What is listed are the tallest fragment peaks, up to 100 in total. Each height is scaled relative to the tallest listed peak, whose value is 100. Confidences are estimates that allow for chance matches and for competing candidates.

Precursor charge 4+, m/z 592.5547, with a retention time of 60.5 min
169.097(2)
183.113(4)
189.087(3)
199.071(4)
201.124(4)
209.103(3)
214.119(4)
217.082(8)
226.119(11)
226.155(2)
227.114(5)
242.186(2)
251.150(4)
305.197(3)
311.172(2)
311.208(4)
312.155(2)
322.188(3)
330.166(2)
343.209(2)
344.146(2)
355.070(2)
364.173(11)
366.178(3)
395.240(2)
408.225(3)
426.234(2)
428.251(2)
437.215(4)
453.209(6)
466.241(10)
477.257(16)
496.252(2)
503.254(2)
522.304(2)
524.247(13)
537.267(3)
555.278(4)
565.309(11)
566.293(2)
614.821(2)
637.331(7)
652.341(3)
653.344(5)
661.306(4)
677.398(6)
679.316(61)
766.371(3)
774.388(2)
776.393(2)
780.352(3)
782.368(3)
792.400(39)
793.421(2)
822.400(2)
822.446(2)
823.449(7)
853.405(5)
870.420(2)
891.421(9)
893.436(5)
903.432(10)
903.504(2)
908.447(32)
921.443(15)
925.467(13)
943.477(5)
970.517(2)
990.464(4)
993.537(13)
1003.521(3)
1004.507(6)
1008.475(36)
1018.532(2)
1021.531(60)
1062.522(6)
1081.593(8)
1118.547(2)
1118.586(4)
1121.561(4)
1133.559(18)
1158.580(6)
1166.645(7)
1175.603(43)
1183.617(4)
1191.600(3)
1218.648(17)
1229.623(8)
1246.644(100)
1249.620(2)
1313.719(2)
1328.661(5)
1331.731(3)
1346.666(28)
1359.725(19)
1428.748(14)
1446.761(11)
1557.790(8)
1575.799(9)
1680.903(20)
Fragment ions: 183.113 b2-NH3; 189.087 int(SE-CO); 199.071 int(SE-H2O); 201.124 int(LS); 209.103 y2-H2O; 217.082 int(SE); 226.119 int(PGA); 227.114 y2; 251.150 int(HL); 312.155 int(LSE-H2O); 322.188 int(LHA); 330.166 int(LSE); 344.146 int(LDD); 364.173 y3; 366.178 int(VEH); 426.234 int(PGALS); 428.251 b4; 437.215 int(AVEH); 453.209 int(SDLH); 477.257 y4; 555.278 int(PGALSE); 565.309 b5; 614.821 b12-H2O++; 661.306 y6-H2O; 679.316 y6; 774.388 y7-H2O; 776.393 b7-NH3; 792.400 y7; 793.421 b7; 891.421 b8-NH3; 903.432 y8-H2O; 908.447 b8; 921.443 y8; 990.464 y9-H2O; 993.537 a9; 1003.521 b9-H2O; 1004.507 b9-NH3; 1008.475 y9; 1021.531 b9; 1118.586 b10; 1121.561 y10; 1158.580 b11-NH3; 1175.603 b11; 1218.648 a12; 1229.623 b12-NH3; 1246.644 b12; 1249.620 y12; 1328.661 y13-H2O; 1331.731 a13; 1346.666 y13; 1359.725 b13; 1428.748 b14-H2O; 1446.761 b14; 1557.790 b15-H2O; 1575.799 b15
Ranking:
  KAVEHLDDLPGALSELSDLHAH	0.99
Formula: C103H163N29O35; Calculated monoisotopic mass: 2366.1866 Da; Precursor error: +1.3 ppm; Explained intensity: 77%; Bonds covered: 15 of 21; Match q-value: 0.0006; Source protein: Hemoglobin subunit alpha (HBA, P01966); Protein positions: 69-90; Species: Bos taurus

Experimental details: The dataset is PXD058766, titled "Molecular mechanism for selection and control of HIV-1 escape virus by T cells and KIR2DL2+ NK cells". The study covers Homo sapiens and Human immunodeficiency virus 1. Sample conditions: strain: CD4.221-C*12:02; material: B lymphoblastoid cells; treatment: HIV-1 NL4-3 PolV472A infection; genotype: virus Pol V472A mutant; time: 3 days post infection; extract: HLA class I peptides (W6/32 immunoprecipitation); fraction: even fraction pool. The spectra come from peptides that were not subjected to protease digestion. Acquisition was done on Q Exactive HF.